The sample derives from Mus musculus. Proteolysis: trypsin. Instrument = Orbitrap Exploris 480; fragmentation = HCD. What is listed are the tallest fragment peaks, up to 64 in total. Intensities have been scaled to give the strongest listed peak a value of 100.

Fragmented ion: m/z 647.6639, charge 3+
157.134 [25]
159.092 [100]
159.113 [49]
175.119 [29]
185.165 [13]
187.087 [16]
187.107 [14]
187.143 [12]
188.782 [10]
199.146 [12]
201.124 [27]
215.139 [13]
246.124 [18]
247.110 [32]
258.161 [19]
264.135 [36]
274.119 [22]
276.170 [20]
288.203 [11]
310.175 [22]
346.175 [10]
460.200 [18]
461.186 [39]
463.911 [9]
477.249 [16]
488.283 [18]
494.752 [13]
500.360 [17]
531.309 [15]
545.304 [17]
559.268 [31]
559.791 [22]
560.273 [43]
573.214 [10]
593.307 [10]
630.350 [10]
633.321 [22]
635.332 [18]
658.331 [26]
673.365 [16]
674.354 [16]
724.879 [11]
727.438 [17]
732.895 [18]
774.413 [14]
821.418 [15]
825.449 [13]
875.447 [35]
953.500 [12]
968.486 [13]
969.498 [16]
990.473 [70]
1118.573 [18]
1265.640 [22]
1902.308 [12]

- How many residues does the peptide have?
  15 residues long.

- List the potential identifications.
    QYWVVFKDTTLSYYK [99%]

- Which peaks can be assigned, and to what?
  310.175 [y2] | 560.273 [y4] | 673.365 [y5] | 774.413 [y6] | 875.447 [y7] | 990.473 [y8] | 1118.573 [y9] | 559.791 [y9²⁺] | 1265.640 [y10] | 633.321 [y10²⁺] | 674.354 [y11-NH3²⁺] | 274.119 [b2-H2O] | 460.200 [b3-H2O] | 461.186 [b3-NH3] | 559.268 [b4-H2O] | 658.331 [b5-H2O] | 264.135 [a2] | 187.143 [int TL-CO] | 201.124 [int LS] | 215.139 [int TL] | 276.170 [int FK] | 159.092 [imm W]

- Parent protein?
  Fermitin family homolog 3 (Fermt3, Q8K1B8), residues 371 to 385.

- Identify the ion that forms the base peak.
  The peak at m/z 159.092 is imm W: the immonium ion of tryptophan.